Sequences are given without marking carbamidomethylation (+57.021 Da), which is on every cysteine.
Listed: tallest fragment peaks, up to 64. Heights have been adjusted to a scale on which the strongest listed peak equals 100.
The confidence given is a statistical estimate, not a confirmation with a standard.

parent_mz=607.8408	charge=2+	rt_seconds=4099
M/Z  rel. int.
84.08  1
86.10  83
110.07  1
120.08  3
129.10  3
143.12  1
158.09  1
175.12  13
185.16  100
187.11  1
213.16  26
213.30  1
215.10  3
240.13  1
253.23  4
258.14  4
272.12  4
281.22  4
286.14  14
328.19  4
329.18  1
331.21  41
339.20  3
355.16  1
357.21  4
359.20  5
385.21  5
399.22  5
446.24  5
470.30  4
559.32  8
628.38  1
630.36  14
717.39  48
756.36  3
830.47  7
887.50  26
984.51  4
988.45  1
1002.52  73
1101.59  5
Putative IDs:
1. LVDGLSALDGVR (75%)
2. LVDGLSAIDGVR (25%)
These differ only by I and L, which have the same mass.
Observed mass: 1213.667 Da
Fragment ions (first sequence): y1+ at 175.12, y3+ at 331.21, y4+ at 446.24, y5+ at 559.32, y6+ at 630.36, y7+ at 717.39, y8+ at 830.47, y9+ at 887.50, y10+ at 1002.52, y11+ at 1101.59, b2+ at 213.16, b3+ at 328.19, b4+ at 385.21, y1-NH3+ at 158.09, y10-H2O+ at 984.51, a2+ at 185.16, a4+ at 357.21, internal VD-CO at 187.11, internal VD at 215.10, internal GLS-H2O at 240.13, internal GLS at 258.14, internal VDG at 272.12, internal DGL at 286.14, internal GLSA at 329.18, imm L/I at 86.10

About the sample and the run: The analysed material came from Microbacterium sp. Experimental condition: strain: HG3. The protease here was trypsin. The instrument was Q Exactive HF.